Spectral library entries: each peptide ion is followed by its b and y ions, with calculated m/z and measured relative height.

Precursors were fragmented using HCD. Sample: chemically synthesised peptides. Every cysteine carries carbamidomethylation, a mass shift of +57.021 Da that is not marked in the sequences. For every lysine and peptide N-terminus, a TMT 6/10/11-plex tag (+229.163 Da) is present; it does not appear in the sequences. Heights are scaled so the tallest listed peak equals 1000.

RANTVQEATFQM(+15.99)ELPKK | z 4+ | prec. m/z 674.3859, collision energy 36
  193.639 26 (b1++)
  229.158 26 (b2++)
  286.179 38 (b3++)
  336.703 192 (b4++)
  367.270 26 (y2++)
  376.276 577 (y1)
  386.237 179 (b5++)
  415.797 936 (y3++)
  450.267 603 (b6++)
  457.308 13 (b2)
  472.339 449 (y4++)
  514.788 1000 (b7++)
  536.860 308 (y5++)
  550.307 667 (b8++)
  571.351 38 (b3)
  600.830 590 (b9++)
  610.378 154 (y6++)
  675.048 90 (y13+++)
  733.534 38 (y2)
  738.394 231 (b11++)
  747.941 77 (y8++)
  771.467 128 (b5)
  798.465 77 (y9++)
  811.912 38 (b12++)
  830.586 359 (y3)
  833.984 26 (y10++)
  876.433 38 (b13++)
  898.505 26 (y11++)
  899.526 90 (b6)
  943.670 51 (y4)
  1028.569 90 (b7)
  1072.713 26 (y5)
  1099.606 51 (b8)
  1200.653 51 (b9)
  1347.722 26 (b10)

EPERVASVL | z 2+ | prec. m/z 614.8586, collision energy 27
  132.102 40 (y1)
  231.170 110 (y2)
  359.213 1000 (b1)
  371.208 150 (b4++)
  420.742 80 (b5++)
  456.266 120 (b2)
  499.777 180 (b7++)
  549.311 780 (b8++)
  585.308 170 (b3)
  644.409 160 (y6)
  870.504 500 (y8)

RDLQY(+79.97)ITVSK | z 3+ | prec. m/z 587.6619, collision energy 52
  193.639 210 (b1++)
  251.153 960 (b2++)
  307.695 170 (b3++)
  371.724 1000 (b4++)
  376.276 500 (y1)
  386.271 180 (b1)
  463.308 750 (y2)
  493.239 270 (b5++)
  501.298 210 (b2)
  562.376 170 (y3)
  614.382 370 (b3)
  663.424 160 (y4)
  742.441 190 (b4)
  985.471 20 (b5)

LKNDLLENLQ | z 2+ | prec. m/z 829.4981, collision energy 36
  147.076 221 (y1)
  260.160 103 (y2)
  343.254 59 (b1)
  521.837 529 (b5++)
  578.379 500 (b6++)
  642.900 823 (b7++)
  699.922 1000 (b8++)
  756.464 132 (b9++)
  814.555 44 (b3)
  929.582 279 (b4)
  1042.666 132 (b5)
  1155.750 88 (b6)
  1284.793 88 (b7)
  1398.836 88 (b8)

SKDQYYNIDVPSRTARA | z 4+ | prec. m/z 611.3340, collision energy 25
  395.247 120 (b3++)
  429.251 1000 (y8++)
  540.808 20 (b5++)
  600.328 20 (y11++)
  622.340 10 (b6++)
  679.361 20 (b7++)
  763.392 20 (y13++)
  793.417 390 (b9++)
  827.421 30 (y14++)

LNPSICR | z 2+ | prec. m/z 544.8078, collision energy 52
  175.119 560 (y1)
  335.150 140 (y2)
  343.254 490 (b1)
  448.234 60 (y3)
  457.297 1000 (b2)
  535.266 40 (y4)
  554.350 90 (b3)
  632.318 130 (y5)
  641.382 130 (b4)
  746.361 40 (y6)

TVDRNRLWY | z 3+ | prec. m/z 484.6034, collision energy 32
  182.081 533 (y1)
  331.218 156 (b1)
  351.211 133 (b4++)
  368.160 111 (y2)
  408.232 89 (b5++)
  454.248 1000 (y6++)
  486.283 200 (b6++)
  542.825 156 (b7++)
  545.313 978 (b3)
  561.296 67 (y8++)
  635.865 44 (b8++)
  637.346 89 (y4)
  751.389 244 (y5)

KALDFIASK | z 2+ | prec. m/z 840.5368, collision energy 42
  376.276 410 (y1)
  443.792 290 (b4++)
  463.308 450 (y2)
  517.326 70 (b5++)
  534.345 460 (y3)
  573.868 30 (b6++)
  587.428 800 (b1)
  609.387 30 (b7++)
  647.429 120 (y4)
  658.465 320 (b2)
  771.549 190 (b3)
  794.497 310 (y5)
  886.576 1000 (b4)
  909.524 80 (y6)
  1022.608 70 (y7)
  1033.645 300 (b5)
  1093.646 100 (y8)
  1146.729 160 (b6)
  1217.766 100 (b7)
  1304.798 30 (b8)

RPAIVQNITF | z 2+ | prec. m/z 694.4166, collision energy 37
  166.086 100 (y1)
  267.134 130 (y2)
  383.760 60 (b5++)
  386.271 80 (b1)
  447.790 420 (b6++)
  504.811 1000 (b7++)
  554.361 10 (b3)
  561.353 110 (b8++)
  611.877 50 (b9++)
  667.445 80 (b4)
  766.514 120 (b5)
  894.572 160 (b6)
  1008.615 490 (b7)
  1121.699 30 (b8)

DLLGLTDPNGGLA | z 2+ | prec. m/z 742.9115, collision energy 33
  203.139 110 (y2)
  345.197 170 (b1)
  458.281 200 (b2)
  528.278 140 (y6)
  571.365 370 (b3)
  628.387 400 (b4)
  643.305 20 (y7)
  741.471 360 (b5)
  842.518 190 (b6)
  957.545 1000 (b7)
  1168.641 30 (b9)
  1225.663 10 (b10)
  1282.684 60 (b11)